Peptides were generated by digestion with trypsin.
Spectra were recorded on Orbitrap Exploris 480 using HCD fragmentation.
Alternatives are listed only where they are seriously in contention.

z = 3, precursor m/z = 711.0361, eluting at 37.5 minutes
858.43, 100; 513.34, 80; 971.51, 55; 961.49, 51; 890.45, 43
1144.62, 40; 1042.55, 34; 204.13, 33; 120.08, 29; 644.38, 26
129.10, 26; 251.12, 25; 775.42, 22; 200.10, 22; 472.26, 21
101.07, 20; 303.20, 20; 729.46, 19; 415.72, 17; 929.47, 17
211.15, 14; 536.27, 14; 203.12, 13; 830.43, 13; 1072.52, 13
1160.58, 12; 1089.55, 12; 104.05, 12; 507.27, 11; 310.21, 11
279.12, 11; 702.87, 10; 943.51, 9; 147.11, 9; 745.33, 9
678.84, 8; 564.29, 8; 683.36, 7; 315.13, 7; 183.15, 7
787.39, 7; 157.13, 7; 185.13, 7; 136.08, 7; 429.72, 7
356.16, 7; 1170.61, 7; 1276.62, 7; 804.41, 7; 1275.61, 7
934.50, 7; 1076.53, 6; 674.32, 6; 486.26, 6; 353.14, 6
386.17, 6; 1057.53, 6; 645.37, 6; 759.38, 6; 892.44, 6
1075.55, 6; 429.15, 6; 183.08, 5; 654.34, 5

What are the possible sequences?
IANAHGFFIAQADMMPLVGK
Confidence: 0.99

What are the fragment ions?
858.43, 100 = b8; 513.34, 80 = y5; 971.51, 55 = b9; 961.49, 51 = y9; 890.45, 43 = y8
1144.62, 40 = n/a; 1042.55, 34 = b10; 204.13, 33 = y2; 120.08, 29 = immonium F; 644.38, 26 = y6
129.10, 26 = y1-18; 251.12, 25 = n/a; 775.42, 22 = y7; 200.10, 22 = internal-AQ; 472.26, 21 = n/a
101.07, 20 = immonium Q; 303.20, 20 = y3; 729.46, 19 = n/a; 415.72, 17 = n/a; 929.47, 17 = n/a
211.15, 14 = internal-PL; 536.27, 14 = y10-18^2+; 203.12, 13 = n/a; 830.43, 13 = a8; 1072.52, 13 = y10-17
1160.58, 12 = y11; 1089.55, 12 = y10; 104.05, 12 = immonium M; 507.27, 11 = b5; 310.21, 11 = internal-PLV
279.12, 11 = n/a; 702.87, 10 = n/a; 943.51, 9 = n/a; 147.11, 9 = y1; 745.33, 9 = n/a
678.84, 8 = b13^2+; 564.29, 8 = b6; 683.36, 7 = n/a; 315.13, 7 = internal-QAD; 183.15, 7 = internal-PL-28
787.39, 7 = n/a; 157.13, 7 = a2; 185.13, 7 = b2; 136.08, 7 = n/a; 429.72, 7 = b8^2+
356.16, 7 = n/a; 1170.61, 7 = b11; 1276.62, 7 = n/a; 804.41, 7 = y15-17^2+; 1275.61, 7 = n/a
934.50, 7 = n/a; 1076.53, 6 = n/a; 674.32, 6 = n/a; 486.26, 6 = b9^2+; 353.14, 6 = n/a
386.17, 6 = internal-AQAD; 1057.53, 6 = n/a; 645.37, 6 = n/a; 759.38, 6 = n/a; 892.44, 6 = n/a
1075.55, 6 = n/a; 429.15, 6 = n/a; 183.08, 5 = n/a; 654.34, 5 = n/a

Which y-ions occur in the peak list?
y1, y2, y3, y5, y6, y7, y8, y9, y10 and y11.